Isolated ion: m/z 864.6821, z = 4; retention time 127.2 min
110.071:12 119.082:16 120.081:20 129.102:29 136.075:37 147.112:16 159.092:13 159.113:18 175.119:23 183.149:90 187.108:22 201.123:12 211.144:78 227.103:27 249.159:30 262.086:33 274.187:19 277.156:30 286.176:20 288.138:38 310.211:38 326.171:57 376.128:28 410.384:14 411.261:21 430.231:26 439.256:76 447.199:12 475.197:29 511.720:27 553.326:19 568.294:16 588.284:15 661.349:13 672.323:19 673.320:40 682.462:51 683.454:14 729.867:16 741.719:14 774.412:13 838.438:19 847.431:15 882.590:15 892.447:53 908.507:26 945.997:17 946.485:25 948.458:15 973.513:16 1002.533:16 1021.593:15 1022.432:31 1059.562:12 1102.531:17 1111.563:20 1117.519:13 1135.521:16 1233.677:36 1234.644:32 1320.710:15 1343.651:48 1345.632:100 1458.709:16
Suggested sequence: YASIC[+57.0215]QQNGLVPIVEPEVLPDGTHDLYTAQK
Confidence: probable
Other possibilities: none
Modified residues: carbamidomethylation on C5
Elemental formula: C153H239N39O50S
Bond coverage: 8 of 30
From protein: Fructose-bisphosphate aldolase (DPMN_014978, A0A9D4NAD7)
Precursor neutral mass: 3454.699 Da
Order taken from the database: Y1-G9, P12-E15, P16-V18, P20-H24, D25-Q30
Peaks accounted for:
ion	m/z
Imm-H	110.071
y1-H2O	129.102
Imm-Y	136.075
y1	147.112
int LVP	310.211
int VEP	326.171
y4-NH3	430.231
int PIVE	439.256
y12++	673.320
y13++	729.867
y21+++	774.412
y7	838.438
y16++	892.447
y17-NH3++	948.458
b9	1022.432
y20++	1111.563
b10-H2O	1117.519
b10	1135.521
y12	1345.632
y13	1458.709

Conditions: The sample comes from Dreissena rostriformis bugensis. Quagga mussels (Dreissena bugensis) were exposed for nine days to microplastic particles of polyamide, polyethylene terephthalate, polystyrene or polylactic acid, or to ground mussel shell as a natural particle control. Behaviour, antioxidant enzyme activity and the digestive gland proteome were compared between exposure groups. The sample: material: digestive gland. Peptides were produced with trypsin as the protease. MS used: Q Exactive HF-X.